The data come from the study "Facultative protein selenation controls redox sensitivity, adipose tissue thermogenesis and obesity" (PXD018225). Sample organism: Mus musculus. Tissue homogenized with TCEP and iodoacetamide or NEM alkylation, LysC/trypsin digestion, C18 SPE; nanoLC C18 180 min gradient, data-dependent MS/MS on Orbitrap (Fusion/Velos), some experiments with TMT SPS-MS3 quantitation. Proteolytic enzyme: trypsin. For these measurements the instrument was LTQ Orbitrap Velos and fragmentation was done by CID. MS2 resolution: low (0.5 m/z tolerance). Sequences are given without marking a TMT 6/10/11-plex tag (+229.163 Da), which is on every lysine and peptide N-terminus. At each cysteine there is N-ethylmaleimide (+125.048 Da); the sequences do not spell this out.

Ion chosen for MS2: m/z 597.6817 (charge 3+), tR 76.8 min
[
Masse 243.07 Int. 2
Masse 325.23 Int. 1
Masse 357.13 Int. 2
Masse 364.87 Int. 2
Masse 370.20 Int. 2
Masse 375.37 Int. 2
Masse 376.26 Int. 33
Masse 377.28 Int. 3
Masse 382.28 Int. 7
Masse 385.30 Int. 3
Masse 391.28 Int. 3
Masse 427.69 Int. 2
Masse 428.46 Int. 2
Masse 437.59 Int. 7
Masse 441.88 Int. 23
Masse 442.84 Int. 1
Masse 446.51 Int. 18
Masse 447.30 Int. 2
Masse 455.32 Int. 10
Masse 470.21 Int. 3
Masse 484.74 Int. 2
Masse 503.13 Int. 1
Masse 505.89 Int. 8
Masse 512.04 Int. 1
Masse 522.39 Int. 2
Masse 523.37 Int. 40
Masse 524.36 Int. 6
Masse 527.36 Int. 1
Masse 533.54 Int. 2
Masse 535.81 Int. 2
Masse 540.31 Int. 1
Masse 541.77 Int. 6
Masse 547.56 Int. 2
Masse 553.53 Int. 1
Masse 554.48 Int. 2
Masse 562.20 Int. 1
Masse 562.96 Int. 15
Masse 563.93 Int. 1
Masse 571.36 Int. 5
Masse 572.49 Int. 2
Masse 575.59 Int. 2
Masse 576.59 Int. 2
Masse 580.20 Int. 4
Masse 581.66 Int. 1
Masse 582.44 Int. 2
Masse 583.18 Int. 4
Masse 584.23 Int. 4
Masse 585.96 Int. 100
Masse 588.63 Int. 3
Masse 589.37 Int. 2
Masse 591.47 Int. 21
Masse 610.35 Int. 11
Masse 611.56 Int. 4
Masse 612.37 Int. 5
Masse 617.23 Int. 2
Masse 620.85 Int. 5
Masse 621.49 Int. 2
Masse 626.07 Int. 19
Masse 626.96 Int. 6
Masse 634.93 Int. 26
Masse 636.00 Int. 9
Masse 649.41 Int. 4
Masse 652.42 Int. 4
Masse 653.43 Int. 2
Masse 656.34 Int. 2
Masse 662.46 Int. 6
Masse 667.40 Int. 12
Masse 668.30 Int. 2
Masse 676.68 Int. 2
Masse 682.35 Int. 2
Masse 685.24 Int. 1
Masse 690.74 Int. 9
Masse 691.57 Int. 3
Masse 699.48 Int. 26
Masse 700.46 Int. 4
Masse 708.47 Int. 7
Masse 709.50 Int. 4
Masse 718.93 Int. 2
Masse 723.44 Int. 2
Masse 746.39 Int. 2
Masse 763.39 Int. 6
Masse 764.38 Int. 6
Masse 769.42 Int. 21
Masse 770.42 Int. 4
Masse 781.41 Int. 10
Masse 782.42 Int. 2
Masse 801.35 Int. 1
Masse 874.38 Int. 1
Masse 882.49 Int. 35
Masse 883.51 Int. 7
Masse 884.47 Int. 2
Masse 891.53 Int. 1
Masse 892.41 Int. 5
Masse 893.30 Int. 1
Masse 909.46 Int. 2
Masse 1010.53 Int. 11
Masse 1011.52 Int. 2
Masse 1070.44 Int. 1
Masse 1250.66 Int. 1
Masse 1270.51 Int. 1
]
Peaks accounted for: [(376.26, "y1 +K"), (523.37, "y2 +F"), (610.35, "y3 +S"), (667.40, "y4 +G"), (781.41, "y5 +N"), (391.28, "y5 2+"), (909.46, "y6 +Q"), (455.32, "y6 2+"), (656.34, "b3 +VVC"), (769.42, "b4 +L"), (882.49, "b5 +I"), (441.88, "b5 2+"), (1010.53, "b6 +Q"), (505.89, "b6 2+"), (562.96, "b7 2+ +N"), (591.47, "b8 2+ +G"), (634.93, "b9 2+ +S"), (708.47, "b10 2+ +F"), (649.41, "y4-H2O"), (763.39, "y5-H2O"), (892.41, "y6-NH3"), (446.51, "y6-H2O 2+"), (626.07, "b9-H2O 2+"), (699.48, "b10-H2O 2+"), (377.28, "y1 13C"), (524.36, "y2 13C"), (668.30, "y4 13C"), (770.42, "b4 13C"), (782.42, "y5 13C"), (883.51, "b5 13C"), (893.30, "y6-NH3 13C"), (1011.52, "b6 13C")]
Proposed peptide: VVCLIQNGSFK
Confidence: confident
Molecular formula: C76[13C]8H137N17[15N]2O21S
Calculated mass: 1790.0166 Da
Share of listed intensity explained: 58%
Observed mass: 1790.023 Da
Order taken from the database: V1-C3